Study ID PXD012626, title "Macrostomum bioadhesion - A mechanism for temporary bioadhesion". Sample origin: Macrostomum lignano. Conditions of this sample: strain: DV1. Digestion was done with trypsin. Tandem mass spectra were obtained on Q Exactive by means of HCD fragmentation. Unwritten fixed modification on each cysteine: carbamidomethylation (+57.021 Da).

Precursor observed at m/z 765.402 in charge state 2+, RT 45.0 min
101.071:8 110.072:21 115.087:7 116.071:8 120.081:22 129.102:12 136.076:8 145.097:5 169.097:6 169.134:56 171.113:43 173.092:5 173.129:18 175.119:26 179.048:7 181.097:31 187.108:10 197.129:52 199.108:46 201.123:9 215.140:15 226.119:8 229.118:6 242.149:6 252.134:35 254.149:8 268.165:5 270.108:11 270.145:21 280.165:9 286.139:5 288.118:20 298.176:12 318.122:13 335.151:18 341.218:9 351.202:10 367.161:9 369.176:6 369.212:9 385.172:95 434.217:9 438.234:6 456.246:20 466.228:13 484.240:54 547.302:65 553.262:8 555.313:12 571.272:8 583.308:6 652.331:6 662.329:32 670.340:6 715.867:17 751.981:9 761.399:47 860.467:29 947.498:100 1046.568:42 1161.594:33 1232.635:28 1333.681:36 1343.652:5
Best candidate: VPTADVSVVDLVCR [near certain]
Calculated mass: 1528.7919 Da
Matched intensity: 85%
Backbone bonds with an ion: 13 of 13
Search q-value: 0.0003
Observed mass: 1528.789 Da
Marked peaks: internal-TA-CO 145.097, internal-VS-H2O 169.097, a2 169.134, internal-PT-CO 171.113, internal-TA 173.092, y1 175.119, internal-PT-H2O 181.097, internal-VS 187.108, b2 197.129, internal-PT 199.108, internal-DL-CO 201.123, internal-DL 229.118, internal-PTA-H2O 252.134, internal-TAD-H2O 270.108, internal-PTA 270.145, b3-H2O 280.165, internal-ADV 286.139, internal-TAD 288.118, b3 298.176, y2-NH3 318.122, y2 335.151, a4 341.218, b4-H2O 351.202, b4 369.212, internal-PTAD 385.172, y3 434.217, a5 456.246, b5-H2O 466.228, b5 484.240, y4 547.302, a6 555.313, internal-PTADVS 571.272, b6 583.308, b7-H2O 652.331, y5 662.329, b7 670.340, y13²⁺ 715.867, y6 761.399, y7 860.467, y8 947.498, y9 1046.568, y10 1161.594, y11 1232.635, y12 1333.681